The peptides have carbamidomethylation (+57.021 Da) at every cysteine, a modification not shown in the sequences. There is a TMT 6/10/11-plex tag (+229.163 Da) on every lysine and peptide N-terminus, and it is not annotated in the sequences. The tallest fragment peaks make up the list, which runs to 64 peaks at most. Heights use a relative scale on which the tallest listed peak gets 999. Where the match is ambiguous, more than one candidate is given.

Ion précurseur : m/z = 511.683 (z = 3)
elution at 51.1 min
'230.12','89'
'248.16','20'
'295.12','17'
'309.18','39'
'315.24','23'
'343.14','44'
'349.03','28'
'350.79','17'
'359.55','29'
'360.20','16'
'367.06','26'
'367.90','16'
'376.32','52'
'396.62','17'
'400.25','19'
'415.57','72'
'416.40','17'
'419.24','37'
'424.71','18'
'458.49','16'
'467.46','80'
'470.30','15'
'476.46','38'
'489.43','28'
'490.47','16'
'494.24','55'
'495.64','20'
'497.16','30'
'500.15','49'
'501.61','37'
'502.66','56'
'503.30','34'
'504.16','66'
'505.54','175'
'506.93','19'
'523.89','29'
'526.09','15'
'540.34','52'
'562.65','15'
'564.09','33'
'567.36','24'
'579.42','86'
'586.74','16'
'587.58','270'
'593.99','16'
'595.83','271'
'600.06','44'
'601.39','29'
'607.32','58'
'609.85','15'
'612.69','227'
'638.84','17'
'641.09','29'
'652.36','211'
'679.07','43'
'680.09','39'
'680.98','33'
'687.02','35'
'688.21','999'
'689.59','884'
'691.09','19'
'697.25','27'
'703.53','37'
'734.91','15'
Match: LGSLSLKK (99%)
Mods: only the fixed ones
Chemical formula: C62[13C]12H132N13[15N]3O17
Theoretical neutral mass: 1532.0270 Da
Backbone bonds with an ion: 5 of 7
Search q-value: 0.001
Species: Mus musculus
Precursor neutral mass: 1532.027 Da
Assigned peaks: 595.83: y7^2+, 505.54: prec-H2O^3+, 579.42: b7^2+, 467.46: y4^2+, 376.32: y1, 343.14: b1, 523.89: y5^2+, 567.36: y6^2+, 315.24: a1

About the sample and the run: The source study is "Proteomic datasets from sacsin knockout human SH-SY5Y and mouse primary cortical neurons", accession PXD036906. The sample comes from Mus musculus. Proteolysis was carried out with trypsin. Tandem mass spectra were obtained by CID. Expect fragment mass errors of up to 0.5 m/z.